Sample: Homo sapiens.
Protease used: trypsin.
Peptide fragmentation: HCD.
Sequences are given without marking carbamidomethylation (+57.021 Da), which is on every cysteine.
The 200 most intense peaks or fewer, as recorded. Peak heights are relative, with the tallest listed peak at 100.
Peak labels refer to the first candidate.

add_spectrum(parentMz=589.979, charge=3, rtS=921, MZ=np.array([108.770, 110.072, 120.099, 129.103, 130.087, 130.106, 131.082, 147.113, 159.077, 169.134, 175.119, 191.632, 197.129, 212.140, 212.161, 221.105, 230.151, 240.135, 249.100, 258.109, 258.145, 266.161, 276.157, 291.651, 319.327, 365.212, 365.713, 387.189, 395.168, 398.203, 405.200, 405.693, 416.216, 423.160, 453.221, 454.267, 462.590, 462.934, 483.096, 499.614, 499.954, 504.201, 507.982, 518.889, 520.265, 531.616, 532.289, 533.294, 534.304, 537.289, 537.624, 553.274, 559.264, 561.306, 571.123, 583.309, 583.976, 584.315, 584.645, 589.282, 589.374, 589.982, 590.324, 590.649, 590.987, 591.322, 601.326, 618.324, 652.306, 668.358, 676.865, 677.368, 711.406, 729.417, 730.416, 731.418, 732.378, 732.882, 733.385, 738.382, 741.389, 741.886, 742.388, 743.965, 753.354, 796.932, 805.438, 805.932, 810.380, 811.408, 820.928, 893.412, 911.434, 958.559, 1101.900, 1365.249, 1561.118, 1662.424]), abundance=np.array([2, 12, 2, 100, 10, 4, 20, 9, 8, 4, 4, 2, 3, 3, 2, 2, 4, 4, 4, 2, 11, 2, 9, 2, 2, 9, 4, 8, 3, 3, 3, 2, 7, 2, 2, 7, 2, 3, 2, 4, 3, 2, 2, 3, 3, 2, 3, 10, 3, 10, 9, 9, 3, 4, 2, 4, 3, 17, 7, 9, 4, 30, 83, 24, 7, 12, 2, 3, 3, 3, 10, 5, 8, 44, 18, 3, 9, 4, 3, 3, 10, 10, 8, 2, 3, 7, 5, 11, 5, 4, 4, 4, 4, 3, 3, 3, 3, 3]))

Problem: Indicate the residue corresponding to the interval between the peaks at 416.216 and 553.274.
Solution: Here the gap is 137.058, a match for histidine (H) with its residue mass of 137.059.

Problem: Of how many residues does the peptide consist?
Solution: It contains 15 residues.

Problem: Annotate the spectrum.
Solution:
147.113 → y1
276.157 → y2
405.200 → y3
533.294 → y4
729.417 → y6
365.212 → y6^2
958.559 → y8
676.865 → y11^2
741.389 → y12^2
805.438 → y13^2
537.289 → y13^3
159.077 → b2
416.216 → b4
553.274 → b5
810.380 → b7
405.693 → b7^2
911.434 → b8
520.265 → b9^2
618.324 → b11^2
811.408 → b14^2
129.103 → y1-H2O
130.087 → y1-NH3
258.145 → y2-H2O
387.189 → y3-H2O
711.406 → y6-H2O
668.358 → y11-NH3^2
732.378 → y12-H2O^2
796.932 → y13-NH3^2
398.203 → b4-H2O
893.412 → b8-H2O
738.382 → b13-NH3^2
131.082 → a2
583.976 → precursor-H2O^3
584.315 → precursor-NH3^3
589.982 → precursor^3
169.134 → internal PV-CO
197.129 → internal PV
212.140 → internal TK-H2O
230.151 → internal TK
258.109 → internal QE
395.168 → internal EHQ
454.267 → internal PVKE
583.309 → internal PVKEE
110.072 → imm H
130.106 → y1-H2O+i
365.713 → y6^2+i
537.624 → y13^3+i
584.645 → precursor-NH3^3+i
677.368 → y11^2+i
730.416 → y6+i
731.418 → y6+2i
732.882 → y12-H2O^2+i
733.385 → y12-H2O^2+2i
741.886 → y12^2+i
742.388 → y12^2+2i

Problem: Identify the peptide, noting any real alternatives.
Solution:
  SAKEHQETKPVKEEK, 90%